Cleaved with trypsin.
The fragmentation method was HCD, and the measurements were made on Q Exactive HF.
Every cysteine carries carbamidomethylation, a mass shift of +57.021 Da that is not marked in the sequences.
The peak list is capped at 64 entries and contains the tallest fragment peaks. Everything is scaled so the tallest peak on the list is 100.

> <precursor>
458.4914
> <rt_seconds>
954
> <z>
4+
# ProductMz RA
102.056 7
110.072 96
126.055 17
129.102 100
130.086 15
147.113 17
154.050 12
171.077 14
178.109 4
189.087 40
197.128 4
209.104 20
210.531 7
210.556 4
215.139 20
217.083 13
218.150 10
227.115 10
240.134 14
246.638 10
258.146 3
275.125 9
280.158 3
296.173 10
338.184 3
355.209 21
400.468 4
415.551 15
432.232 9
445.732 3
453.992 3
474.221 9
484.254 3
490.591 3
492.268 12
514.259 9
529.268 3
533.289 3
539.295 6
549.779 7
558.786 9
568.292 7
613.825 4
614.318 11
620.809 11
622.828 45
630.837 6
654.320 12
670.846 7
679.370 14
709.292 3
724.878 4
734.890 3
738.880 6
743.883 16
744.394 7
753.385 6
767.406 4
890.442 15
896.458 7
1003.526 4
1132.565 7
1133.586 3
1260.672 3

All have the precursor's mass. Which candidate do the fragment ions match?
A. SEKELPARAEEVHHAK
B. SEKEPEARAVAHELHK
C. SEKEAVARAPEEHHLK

SEKELPARAEEVHHAK (A).

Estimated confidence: 99%
Annotation: 129.102 is y1-H2O | 110.072 is imm H | 622.828 is y11 2+ | 189.087 is a2 | 355.209 is y3 | 209.104 is int(HA) | 147.113 is y1 | 743.883 is y13 2+ | 130.086 is y1-NH3 | 415.551 is y11 3+ | 240.134 is int(EK-H2O) | 679.370 is y12 2+ | 217.083 is b2 | 492.268 is y4 | 654.320 is int(PARAEE) | 620.809 is b11 2+ | 614.318 is y11-NH3 2+ | 218.150 is y2 | 296.173 is y5 2+ | 246.638 is y4 2+ | 474.221 is b4 | 275.125 is int(HH) | 670.846 is y12-NH3 2+ | 102.056 is imm E | 738.880 is b13 2+ | 178.109 is y3 2+ | 613.825 is y11-H2O 2+ | 734.890 is y13-H2O 2+ | 453.992 is p-H2O 4+ | 258.146 is int(EK) | 338.184 is y3-NH3